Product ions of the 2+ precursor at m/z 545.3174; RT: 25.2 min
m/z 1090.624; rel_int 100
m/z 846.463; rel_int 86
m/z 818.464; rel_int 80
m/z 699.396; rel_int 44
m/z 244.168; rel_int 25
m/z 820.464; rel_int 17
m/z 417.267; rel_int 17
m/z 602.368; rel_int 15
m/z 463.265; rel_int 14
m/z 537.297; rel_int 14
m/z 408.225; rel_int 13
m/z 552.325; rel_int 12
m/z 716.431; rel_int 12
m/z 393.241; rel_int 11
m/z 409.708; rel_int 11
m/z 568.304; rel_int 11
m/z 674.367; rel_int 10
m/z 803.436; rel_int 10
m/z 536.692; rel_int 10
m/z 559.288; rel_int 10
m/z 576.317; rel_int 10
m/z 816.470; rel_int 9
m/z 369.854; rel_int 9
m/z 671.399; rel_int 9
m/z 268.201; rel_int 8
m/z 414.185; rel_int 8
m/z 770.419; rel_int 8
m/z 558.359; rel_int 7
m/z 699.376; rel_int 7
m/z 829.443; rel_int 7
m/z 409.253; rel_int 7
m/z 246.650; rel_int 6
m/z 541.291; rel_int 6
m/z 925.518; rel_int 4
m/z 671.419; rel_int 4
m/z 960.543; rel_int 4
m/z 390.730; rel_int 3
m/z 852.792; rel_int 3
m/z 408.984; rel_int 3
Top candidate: FLRPANFPK
Confidence: 0.98
Runners-up: none
Modifications: none
Error: +6.6 ppm
Backbone bonds with an ion: 4 of 8
Organism: Brucella abortus
Ion assignments:
b7	846.463
b6	699.396
y2	244.168
b3	417.267
y8-NH3(2+)	463.265
y5-NH3	559.288
y5	576.317
a6	671.399
b7-NH3	829.443
b8-H2O	925.518

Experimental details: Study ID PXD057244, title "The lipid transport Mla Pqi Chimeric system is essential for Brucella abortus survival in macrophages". Sample source (organism): Brucella abortus. Proteins were proteolysed with trypsin. Instrument used: timsTOF Pro.